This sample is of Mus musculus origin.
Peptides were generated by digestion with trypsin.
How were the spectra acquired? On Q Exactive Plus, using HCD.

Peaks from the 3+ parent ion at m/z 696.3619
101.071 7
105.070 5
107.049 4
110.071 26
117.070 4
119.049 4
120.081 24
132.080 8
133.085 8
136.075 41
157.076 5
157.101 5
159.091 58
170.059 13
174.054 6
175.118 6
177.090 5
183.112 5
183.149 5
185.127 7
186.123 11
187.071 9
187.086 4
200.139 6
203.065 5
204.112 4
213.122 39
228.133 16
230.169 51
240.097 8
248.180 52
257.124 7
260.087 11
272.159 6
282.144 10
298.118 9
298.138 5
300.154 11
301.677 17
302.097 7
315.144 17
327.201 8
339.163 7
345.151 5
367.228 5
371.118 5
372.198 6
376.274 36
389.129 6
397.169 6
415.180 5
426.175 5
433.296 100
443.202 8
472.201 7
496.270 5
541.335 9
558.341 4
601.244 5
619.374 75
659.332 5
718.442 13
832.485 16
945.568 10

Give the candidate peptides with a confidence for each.
[Acetyl]-GLSDGEWQQVLNVWGK[TMT6plex]
ID confidence: almost certain, 99%

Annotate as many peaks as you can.
m/z 433.30: y2
m/z 619.37: y3
m/z 159.09: Imm-W
m/z 230.17: tag ion
m/z 213.12: b2
m/z 376.27: y1
m/z 301.68: y3-NH3^2+
m/z 315.14: WQ internal
m/z 832.49: y5
m/z 228.13: QV internal
m/z 718.44: y4
m/z 260.09: SDG internal
m/z 300.15: b3
m/z 945.57: y6
m/z 282.14: b3-H2O
m/z 187.07: GE internal
m/z 443.20: WQQ internal
m/z 327.20: VLN internal
m/z 185.13: a2
m/z 302.10: DGE internal
m/z 472.20: b5
m/z 101.07: Imm-Q
m/z 257.12: QQ internal
m/z 200.14: QV-CO internal
m/z 397.17: b4-H2O
m/z 389.13: SDGE internal
m/z 272.16: a3
m/z 601.24: b6
m/z 203.07: SD internal
m/z 415.18: b4